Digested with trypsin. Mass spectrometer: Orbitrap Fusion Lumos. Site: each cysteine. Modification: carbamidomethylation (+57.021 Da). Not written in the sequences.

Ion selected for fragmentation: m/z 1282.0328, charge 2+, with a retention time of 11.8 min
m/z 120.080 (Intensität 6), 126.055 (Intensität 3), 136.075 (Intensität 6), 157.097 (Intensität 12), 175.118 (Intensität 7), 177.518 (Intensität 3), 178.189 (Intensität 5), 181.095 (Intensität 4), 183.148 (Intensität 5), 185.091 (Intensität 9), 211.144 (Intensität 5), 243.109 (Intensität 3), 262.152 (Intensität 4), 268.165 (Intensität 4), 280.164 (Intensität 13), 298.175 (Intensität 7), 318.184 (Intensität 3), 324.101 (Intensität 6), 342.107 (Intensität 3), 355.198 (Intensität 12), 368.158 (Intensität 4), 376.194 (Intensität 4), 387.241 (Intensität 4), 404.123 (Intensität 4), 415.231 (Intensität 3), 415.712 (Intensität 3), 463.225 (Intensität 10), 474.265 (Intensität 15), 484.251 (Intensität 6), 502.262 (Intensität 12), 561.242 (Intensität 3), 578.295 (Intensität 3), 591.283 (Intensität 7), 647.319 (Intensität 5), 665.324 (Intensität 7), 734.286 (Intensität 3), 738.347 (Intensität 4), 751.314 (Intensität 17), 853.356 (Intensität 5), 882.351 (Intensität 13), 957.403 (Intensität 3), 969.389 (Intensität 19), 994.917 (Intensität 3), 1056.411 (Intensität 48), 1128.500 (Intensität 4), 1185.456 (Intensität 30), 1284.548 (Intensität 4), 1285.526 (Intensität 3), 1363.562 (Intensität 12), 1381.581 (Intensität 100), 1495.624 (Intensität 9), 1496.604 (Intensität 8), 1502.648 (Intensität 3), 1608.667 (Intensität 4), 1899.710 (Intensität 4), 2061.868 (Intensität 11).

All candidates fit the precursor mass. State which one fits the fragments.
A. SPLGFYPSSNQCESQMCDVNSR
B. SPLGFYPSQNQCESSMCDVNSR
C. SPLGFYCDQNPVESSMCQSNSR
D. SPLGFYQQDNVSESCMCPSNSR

C.

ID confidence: 99%
Ions assigned: y_1 +R at 175.118 | y_2 +S at 262.152 | y_3 +N at 376.194 | y_4 +S at 463.225 | y_5 +Q at 591.283 | y_6 +C at 751.314 | y_7 +M at 882.351 | y_8 +S at 969.389 | y_9 +S at 1056.411 | y_10 +E at 1185.456 | y_11 +V at 1284.548 | y_12 +P at 1381.581 | y_13 +N at 1495.624 | b_2 +SP at 185.091 | b_3 +L at 298.175 | b_4 +G at 355.198 | b_5 +F at 502.262 | b_6 +Y at 665.324 | y_6-NH3 at 734.286 | y_12-H2O at 1363.562 | b_3-H2O at 280.164 | b_5-H2O at 484.251 | b_6-H2O at 647.319 | a_2 at 157.097 | internal-PL-CO at 183.148 | internal-PL at 211.144 | internal-QN at 243.109 | internal-PLG at 268.165 | internal-YC at 324.101 | internal-GFY at 368.158 | internal-CDQ at 404.123 | internal-PLGF at 415.231 | internal-PLGFY at 578.295 | immonium F at 120.080 | immonium Y at 136.075